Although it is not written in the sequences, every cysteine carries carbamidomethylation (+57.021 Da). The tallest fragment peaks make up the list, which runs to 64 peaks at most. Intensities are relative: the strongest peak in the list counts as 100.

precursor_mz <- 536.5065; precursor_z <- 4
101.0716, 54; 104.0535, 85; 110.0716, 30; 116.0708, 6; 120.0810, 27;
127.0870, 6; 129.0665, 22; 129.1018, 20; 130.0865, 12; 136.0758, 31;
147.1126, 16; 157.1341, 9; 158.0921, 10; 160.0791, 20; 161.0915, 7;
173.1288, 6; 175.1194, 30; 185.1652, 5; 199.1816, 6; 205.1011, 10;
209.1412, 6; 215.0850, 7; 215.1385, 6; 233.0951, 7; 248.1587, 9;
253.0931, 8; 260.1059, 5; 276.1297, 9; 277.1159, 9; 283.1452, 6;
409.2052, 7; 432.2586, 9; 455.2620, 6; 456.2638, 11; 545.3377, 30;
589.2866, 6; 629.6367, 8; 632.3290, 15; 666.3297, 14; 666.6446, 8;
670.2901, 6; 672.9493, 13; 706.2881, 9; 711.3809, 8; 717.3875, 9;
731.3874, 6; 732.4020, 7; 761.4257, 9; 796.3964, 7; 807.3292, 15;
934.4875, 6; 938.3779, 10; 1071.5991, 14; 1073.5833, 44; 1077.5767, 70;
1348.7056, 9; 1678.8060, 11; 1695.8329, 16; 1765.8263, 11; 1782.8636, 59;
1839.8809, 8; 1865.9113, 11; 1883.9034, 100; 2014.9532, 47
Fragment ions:
- y1 +R, 175.1194
- y4 +GLS, 432.2586
- y5 +I, 545.3377
- y7 +GD, 717.3875
- y10 +FGR, 1077.5767
- y12 +RD, 1348.7056
- y15 +SME, 1695.8329
- y16 +S, 1782.8636
- y17 +T, 1883.9034
- y18 +M, 2014.9532
- b2 +GA, 129.0665
- b3 +M, 260.1059
- y1-NH3, 158.0921
- y14-NH3++, 796.3964
- y15-NH3, 1678.8060
- y16-NH3, 1765.8263
- y17-H2O, 1865.9113
- a2, 101.0716
- MT-CO internal, 205.1011
- MT-H2O internal, 215.0850
- MT internal, 233.0951
- M immonium, 104.0535
- F immonium, 120.0810
Proposed peptide: GAMTSSMERDFGRGDIGLSR
Certainty: high, 99%
Elemental formula: C86H143N29O31S2; Precursor error: +1.1 ppm; Share of listed intensity explained: 58%; Bonds covered: 10 of 19; Order not fixed by the main ion series: G1-A2, S6-E8, R9-D10, F11-R13, G14-D15, G17-S19

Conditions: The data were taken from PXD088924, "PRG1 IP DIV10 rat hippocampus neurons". The sample originates from Rattus norvegicus. Conditions of this sample: material: primary hippocampal neurons, immunoprecipitate; time: 10 days in vitro. The proteins had been digested by trypsin. Which instrument? Q Exactive HF-X. The peak lists were processed by MaxQuant, which moves fragments of known charge to their 1+ m/z.